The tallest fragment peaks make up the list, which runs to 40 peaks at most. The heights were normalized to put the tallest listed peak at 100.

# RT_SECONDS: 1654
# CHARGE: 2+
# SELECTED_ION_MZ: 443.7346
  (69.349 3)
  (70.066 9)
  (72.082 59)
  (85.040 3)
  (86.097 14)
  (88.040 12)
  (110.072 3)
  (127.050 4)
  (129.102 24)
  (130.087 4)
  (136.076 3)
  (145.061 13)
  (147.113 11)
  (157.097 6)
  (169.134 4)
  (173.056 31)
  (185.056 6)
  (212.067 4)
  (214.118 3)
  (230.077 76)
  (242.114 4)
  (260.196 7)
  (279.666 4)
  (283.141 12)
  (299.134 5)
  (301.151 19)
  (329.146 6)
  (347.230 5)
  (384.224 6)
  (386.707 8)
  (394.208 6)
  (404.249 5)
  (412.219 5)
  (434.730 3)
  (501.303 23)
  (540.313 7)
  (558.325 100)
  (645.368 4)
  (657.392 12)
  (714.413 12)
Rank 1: DGGVGPGSIK (secure, 99%)
Mods: none
Molecular formula: C37H63N11O14
Monoisotopic mass: 885.4556 Da
Precursor mass error: -1.1 ppm
Share of listed intensity explained: 88%
Peak assignments:
558.325: y6
230.077: b3
72.082: imm V
173.056: b2
129.102: y1-H2O
501.303: y5
301.151: a4
86.097: imm L/I
145.061: a2
88.040: a1
657.392: y7
714.413: y8
147.113: y1
70.066: imm P
260.196: y2
540.313: y6-H2O
157.097: GV internal
329.146: b4
404.249: y4
299.134: GPGS internal
347.230: y3
130.087: y1-NH3
212.067: b3-H2O
279.666: y6++
242.114: PGS internal
214.118: GGV internal
434.730: precursor-H2O++

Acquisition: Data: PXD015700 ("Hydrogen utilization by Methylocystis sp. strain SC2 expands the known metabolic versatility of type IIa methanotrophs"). Biological source: Methylocystis hydrogenophila. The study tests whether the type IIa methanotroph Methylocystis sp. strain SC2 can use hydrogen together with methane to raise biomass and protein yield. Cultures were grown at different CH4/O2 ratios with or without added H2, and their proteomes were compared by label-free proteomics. Experimental condition: strain: SC2; material: cells. For digestion, trypsin was used. Source instrument: Q Exactive.